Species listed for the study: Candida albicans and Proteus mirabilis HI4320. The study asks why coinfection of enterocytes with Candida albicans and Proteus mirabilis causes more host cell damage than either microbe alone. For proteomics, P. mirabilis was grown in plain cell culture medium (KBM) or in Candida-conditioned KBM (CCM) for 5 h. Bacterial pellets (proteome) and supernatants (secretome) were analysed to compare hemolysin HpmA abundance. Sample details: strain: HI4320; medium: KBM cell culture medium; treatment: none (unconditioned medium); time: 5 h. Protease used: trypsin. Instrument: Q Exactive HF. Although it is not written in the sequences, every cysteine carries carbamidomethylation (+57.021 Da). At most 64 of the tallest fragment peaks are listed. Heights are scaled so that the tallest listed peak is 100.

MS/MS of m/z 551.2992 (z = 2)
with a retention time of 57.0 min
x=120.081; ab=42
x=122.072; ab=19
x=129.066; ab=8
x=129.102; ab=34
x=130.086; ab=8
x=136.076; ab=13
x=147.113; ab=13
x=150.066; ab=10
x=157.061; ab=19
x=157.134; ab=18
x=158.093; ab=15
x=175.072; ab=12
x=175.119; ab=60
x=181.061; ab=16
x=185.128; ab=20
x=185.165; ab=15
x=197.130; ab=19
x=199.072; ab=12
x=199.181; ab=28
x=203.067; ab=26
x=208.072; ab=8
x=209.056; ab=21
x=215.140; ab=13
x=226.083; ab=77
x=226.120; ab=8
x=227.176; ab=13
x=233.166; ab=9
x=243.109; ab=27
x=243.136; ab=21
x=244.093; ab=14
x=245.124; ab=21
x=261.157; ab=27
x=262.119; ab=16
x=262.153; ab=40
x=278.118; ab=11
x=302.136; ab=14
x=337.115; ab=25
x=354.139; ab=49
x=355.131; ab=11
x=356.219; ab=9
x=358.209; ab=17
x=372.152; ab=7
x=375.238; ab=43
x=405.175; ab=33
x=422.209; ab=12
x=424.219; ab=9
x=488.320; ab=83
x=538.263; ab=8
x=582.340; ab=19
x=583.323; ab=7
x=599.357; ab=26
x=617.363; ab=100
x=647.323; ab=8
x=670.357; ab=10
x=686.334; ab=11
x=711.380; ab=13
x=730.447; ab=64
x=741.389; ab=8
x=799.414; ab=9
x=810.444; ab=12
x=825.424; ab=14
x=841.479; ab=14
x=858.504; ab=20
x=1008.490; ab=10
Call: ENQLEILSR
Assignment confidence: 0.99
Formula: C46H80N14O17
Monoisotopic mass: 1100.5826 Da
Precursor mass error: +1.1 ppm
Explained intensity: 55%
Backbone bonds with an ion: 7 of 8
From protein: Chromosome partition protein (mukB, B4ET39)
Protein positions: 784-792
Taxon: Proteus mirabilis
Stretches of unproven order: E1-N2
Peak assignments: y1-NH3 (158.093); y1 (175.119); internal-IL-CO (199.181); internal-LE-CO (215.140); b2-H2O (226.083); internal-IL (227.176); internal-NQ (243.109); internal-LE (243.136); b2 (244.093); y2-NH3 (245.124); y2 (262.153); b3-H2O (354.139); internal-LEI (356.219); y3-NH3 (358.209); b3 (372.152); y3 (375.238); y4 (488.320); y5-H2O (599.357); y5 (617.363); y6 (730.447); y7-NH3 (841.479); y7 (858.504)